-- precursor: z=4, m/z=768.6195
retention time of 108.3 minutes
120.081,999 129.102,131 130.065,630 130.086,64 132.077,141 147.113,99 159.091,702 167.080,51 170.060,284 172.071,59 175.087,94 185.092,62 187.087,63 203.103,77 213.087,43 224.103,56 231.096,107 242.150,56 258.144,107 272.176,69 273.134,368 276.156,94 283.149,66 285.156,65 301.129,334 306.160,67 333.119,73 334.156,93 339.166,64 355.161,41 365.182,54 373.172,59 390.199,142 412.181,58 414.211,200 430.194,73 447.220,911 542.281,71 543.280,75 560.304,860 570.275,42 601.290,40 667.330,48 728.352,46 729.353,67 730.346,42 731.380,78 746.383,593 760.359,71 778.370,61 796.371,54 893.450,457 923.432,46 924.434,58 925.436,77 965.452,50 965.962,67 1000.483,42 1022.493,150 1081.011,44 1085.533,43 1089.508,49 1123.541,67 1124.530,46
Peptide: not identified

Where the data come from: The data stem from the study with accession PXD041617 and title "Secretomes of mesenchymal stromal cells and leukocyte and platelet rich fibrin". The sample was prepared from Homo sapiens. Proteins were proteolysed with trypsin. Note that the data were acquired on LTQ Orbitrap Elite with HCD fragmentation.